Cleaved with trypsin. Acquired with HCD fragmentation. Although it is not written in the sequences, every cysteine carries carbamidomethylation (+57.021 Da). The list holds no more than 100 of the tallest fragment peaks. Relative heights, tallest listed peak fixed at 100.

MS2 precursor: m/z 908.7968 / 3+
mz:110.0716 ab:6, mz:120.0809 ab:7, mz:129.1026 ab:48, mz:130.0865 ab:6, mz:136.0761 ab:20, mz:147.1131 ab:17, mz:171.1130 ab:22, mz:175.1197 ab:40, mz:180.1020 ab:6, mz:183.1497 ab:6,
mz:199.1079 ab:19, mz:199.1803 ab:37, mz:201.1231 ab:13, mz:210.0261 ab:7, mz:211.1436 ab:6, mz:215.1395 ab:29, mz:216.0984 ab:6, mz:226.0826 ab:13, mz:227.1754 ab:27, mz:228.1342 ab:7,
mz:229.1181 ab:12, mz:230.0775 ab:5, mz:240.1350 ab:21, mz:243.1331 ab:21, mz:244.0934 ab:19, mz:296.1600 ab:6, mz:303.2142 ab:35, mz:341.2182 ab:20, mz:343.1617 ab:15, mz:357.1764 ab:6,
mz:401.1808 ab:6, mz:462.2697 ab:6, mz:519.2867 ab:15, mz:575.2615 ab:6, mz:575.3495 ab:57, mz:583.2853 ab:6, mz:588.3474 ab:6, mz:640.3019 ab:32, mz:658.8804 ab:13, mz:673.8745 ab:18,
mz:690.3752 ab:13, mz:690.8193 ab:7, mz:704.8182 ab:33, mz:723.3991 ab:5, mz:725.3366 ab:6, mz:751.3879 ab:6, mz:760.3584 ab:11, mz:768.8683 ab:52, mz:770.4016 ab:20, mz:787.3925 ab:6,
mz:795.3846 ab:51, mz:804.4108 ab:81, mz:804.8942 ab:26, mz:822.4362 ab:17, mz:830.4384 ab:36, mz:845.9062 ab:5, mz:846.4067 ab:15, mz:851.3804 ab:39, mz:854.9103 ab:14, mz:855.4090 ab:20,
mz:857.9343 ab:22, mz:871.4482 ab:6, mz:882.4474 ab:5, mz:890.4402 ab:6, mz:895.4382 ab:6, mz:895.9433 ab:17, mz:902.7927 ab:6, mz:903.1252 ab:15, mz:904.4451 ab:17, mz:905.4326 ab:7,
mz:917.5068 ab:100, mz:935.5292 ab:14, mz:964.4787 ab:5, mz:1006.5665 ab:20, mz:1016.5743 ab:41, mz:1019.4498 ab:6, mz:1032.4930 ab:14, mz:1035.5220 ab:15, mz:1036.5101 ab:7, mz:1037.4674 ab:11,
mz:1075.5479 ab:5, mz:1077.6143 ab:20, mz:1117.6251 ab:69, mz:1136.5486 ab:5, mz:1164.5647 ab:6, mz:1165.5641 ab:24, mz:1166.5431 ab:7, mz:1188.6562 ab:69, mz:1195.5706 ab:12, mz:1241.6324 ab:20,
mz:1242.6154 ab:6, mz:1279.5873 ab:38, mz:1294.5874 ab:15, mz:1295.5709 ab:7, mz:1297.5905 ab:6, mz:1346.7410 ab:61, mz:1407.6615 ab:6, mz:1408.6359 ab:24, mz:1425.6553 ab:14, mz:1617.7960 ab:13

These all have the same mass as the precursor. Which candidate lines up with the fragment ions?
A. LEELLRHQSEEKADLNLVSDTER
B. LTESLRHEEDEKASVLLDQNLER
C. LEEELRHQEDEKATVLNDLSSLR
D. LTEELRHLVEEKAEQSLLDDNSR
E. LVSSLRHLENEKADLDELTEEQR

Choice C (LEEELRHQEDEKATVLNDLSSLR). Matched b and y ions per candidate: 3 for A, 2 for B, 23 for C, 2 for D and 3 for E.

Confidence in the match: 99%
Annotation: 917.5068 [y(8)], 804.4108 [y(7)], 1117.6251 [y(10)], 1188.6562 [y(11)], 575.3495 [y(5)], 768.8683 [b(12)++], 795.3846 [b(13)-H2O++], 1016.5743 [y(9)], 175.1197 [y(1)], 1279.5873 [b(10)], 704.8182 [b(11)++], 640.3019 [b(10)++], 215.1395 [a(2)], 1408.6359 [b(11)], 243.1331 [b(2)], 855.4090 [b(14)++ M+1], 1241.6324 [y(21)++], 770.4016 [b(6)], 904.4451 [b(15)++], 895.9433 [b(15)-NH3++], 846.4067 [b(14)-NH3++], 1035.5220 [b(8)], 903.1252 [prec-NH3+++], 343.1617 [int LND], 854.9103 [b(14)++], 201.1231 [int TV], 690.3752 [y(6)], 658.8804 [y(12)++], 229.1181 [int DL], 760.3584 [b(12)-NH3++], 228.1342 [int LN], 1164.5647 [b(9)], 890.4402 [b(7)-NH3], 895.4382 [b(15)-H2O++], 787.3925 [y(7)-NH3], 902.7927 [prec-H2O+++], 462.2697 [y(4)], 110.0716 [imm H], 723.3991 [y(13)++], 230.0775 [int ND], 845.9062 [b(14)-H2O++]